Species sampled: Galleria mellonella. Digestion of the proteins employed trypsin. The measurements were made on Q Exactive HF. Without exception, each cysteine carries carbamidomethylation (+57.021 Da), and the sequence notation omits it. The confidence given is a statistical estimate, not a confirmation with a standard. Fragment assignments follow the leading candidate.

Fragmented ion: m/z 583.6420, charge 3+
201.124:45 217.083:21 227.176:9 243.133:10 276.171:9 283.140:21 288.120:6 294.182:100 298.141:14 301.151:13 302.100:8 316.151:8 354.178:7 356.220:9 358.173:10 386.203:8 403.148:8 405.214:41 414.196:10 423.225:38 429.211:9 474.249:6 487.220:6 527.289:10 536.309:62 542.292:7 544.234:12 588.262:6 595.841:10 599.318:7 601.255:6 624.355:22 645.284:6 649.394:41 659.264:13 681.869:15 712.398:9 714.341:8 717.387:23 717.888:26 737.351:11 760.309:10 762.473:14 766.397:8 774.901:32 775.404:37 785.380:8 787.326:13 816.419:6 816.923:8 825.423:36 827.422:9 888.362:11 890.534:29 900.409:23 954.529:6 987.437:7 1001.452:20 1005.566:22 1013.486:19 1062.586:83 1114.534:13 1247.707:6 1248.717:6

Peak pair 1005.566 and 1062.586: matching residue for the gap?
Gap: 57.020 | Match: glycine (G) | Residue mass: 57.021

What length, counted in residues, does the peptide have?
17 residues long.

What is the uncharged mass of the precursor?
The m/z less the proton mass (1.00728), all multiplied by 3, is 1747.904 Da.

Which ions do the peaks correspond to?
294.182 → y_2 +FK
423.225 → y_3 +E
536.309 → y_4 +I
649.394 → y_5 +I
762.473 → y_6 +I
890.534 → y_8 +GA
1005.566 → y_9 +N(deam)
1062.586 → y_10 +G
595.841 → y_11++ +K
1247.707 → y_12 +G
624.355 → y_12++
681.869 → y_13++ +D
717.387 → y_14++ +A
774.901 → y_15++ +D
825.423 → y_16++ +T
201.124 → b_2 +VT
316.151 → b_3 +D
987.437 → b_11
276.171 → y_2-H2O
405.214 → y_3-H2O
816.419 → y_16-H2O++
298.141 → b_3-H2O
217.083 → internal TD
227.176 → internal II
243.133 → internal IE
288.120 → internal TDA
301.151 → internal DGK
302.100 → internal DAD
356.220 → internal IIE
358.173 → internal DGKG
403.148 → internal TDAD
717.888 → y_14++ 13C
775.404 → y_15++ 13C
816.923 → y_16-H2O++ 13C
1248.717 → y_12 13C

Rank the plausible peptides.
1. VTDADGKGN(deam)GAIIIEFK: 99%

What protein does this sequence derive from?
Apolipophorin isoform X1 (LOC113521068, A0A6J1X726), residues 1437 to 1453.

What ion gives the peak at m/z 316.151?
m/z 316.151 is due to b_3, that is, the first 3 residues (VTD), charge 1+.

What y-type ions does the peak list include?
y2, y3, y4, y5, y6, y8, y9, y10, y11, y12, y13, y14, y15 and y16.